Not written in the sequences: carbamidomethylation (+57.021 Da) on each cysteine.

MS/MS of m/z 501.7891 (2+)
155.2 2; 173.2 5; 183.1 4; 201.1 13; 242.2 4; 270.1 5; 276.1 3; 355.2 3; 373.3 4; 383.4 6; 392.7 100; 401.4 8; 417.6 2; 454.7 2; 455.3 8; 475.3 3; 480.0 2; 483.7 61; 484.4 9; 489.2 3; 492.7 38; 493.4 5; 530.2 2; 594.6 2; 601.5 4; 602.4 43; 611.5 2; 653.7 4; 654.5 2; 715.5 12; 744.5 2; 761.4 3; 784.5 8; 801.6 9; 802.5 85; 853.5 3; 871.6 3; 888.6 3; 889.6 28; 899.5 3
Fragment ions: y1 = 155.2 | a2 = 173.2 | b2-H2O = 183.1 | b2 = 201.1 | y2 = 242.2 | b3-H2O = 270.1 | a4 = 373.3 | b4-H2O = 383.4 | b4 = 401.4 | y4 = 455.3 | prec-H2O(2+) = 492.7 | y5 = 602.4 | y6 = 715.5 | b7-NH3 = 744.5 | b7 = 761.4 | y7-H2O = 784.5 | y7 = 802.5 | y8-H2O = 871.6 | y8 = 889.6
Top hit: ISSLFNVSK(+8.01) (confidence 0.99)
Calculated monoisotopic mass: 1001.5637 Da; Error: -0.0 ppm; Bond coverage: 7 of 8; Source protein: Phage repressor (NWMN_1812, A0A0H3K9C9)

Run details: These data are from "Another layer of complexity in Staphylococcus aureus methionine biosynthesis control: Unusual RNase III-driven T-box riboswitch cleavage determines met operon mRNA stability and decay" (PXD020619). The sample was sourced from Staphylococcus aureus subsp. aureus str. Newman. Digestion enzyme: trypsin. The technique used to fragment the peptides was CID. Fragments were measured at unit resolution, so match them within 0.5 m/z.